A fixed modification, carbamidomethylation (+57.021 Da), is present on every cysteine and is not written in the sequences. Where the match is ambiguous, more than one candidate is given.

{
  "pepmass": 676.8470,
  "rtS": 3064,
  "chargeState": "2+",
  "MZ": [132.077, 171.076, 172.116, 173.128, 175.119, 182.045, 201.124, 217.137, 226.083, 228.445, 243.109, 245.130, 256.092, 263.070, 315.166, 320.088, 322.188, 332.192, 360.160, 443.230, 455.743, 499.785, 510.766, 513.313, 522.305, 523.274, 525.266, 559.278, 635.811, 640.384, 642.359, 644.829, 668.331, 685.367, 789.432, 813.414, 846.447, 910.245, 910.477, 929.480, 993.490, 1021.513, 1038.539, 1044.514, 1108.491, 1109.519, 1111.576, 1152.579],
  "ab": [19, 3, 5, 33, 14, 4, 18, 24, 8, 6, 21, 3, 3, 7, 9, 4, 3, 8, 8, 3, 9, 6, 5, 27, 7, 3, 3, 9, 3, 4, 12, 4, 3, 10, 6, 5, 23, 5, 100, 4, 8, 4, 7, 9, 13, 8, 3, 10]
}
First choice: SINQPQYSIFR
Certainty: 90%
Molecular formula: C61H93N17O18; Precursor mass error: -6.7 ppm; Intensity explained: 50%; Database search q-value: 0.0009; Neutral mass: 1351.679 Da
What each peak is: 173.128 -> a(2), 175.119 -> y(1), 201.124 -> b(2), 243.109 -> int(NQ), 315.166 -> b(3), 322.188 -> y(2), 443.230 -> b(4), 455.743 -> y(7) 2+, 510.766 -> y(8)-H2O 2+, 522.305 -> y(4), 668.331 -> b(6), 685.367 -> y(5), 910.477 -> y(7), 1021.513 -> y(8)-NH3, 1038.539 -> y(8), 1152.579 -> y(9)

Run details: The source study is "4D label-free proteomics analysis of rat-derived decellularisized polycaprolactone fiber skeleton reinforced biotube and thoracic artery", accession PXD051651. The sample comes from Rattus norvegicus. Decellularized scaffolds trypsin-digested; peptides separated on EASY-nLC 1000 nano-UHPLC, NSI ionization, analysed label-free (4D) on Orbitrap Exploris 480. The protease used was trypsin. The technique used to fragment the peptides was HCD.